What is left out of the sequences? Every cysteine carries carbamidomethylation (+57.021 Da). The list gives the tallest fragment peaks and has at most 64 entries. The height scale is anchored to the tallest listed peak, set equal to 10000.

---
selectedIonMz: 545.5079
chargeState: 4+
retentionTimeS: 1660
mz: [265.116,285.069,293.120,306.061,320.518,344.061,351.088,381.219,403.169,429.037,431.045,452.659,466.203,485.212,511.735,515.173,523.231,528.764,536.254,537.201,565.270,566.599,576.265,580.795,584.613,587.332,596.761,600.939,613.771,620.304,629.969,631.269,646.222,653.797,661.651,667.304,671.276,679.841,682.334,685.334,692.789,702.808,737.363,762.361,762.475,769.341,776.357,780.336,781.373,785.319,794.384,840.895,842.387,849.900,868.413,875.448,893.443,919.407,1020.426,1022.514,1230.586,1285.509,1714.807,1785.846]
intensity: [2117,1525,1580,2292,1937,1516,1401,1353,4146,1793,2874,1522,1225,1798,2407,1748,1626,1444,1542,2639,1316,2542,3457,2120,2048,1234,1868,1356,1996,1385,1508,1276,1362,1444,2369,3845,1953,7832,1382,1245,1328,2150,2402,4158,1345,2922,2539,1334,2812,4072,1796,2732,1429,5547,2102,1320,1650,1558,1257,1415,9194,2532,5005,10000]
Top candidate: YETAQNNGAAHFLEHMAFK
Assignment confidence: secure, 99%
Close rivals: -
Modifications: none; Molecular formula: C97H139N27O29S; Theoretical neutral mass: 2177.9953 Da; Bonds covered: 9 of 18; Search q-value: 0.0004; Precursor neutral mass: 2178.002 Da
Fragment matches: 265.12 = a(2)+, 679.84 = y(12)++, 762.36 = y(6)+, 842.39 = b(15)++, 875.45 = y(7)+, 893.44 = y(16)++, 1020.43 = b(10)+, 1022.51 = y(8)+, 1230.59 = y(10)+, 1714.81 = y(15)+, 1785.85 = y(16)+

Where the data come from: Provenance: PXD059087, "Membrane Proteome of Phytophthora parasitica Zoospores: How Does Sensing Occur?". Sample: Phytophthora nicotianae. Sample details: material: zoospore flagella membrane fraction; time: zoospore stage; medium: V8 liquid medium, then 2% water agar for 7 days, zoospores released in water; extract: membrane-enriched (Mem-PER), SDS-PAGE gel band in-gel tryptic digest. The digest was prepared with trypsin. Source instrument: timsTOF Pro.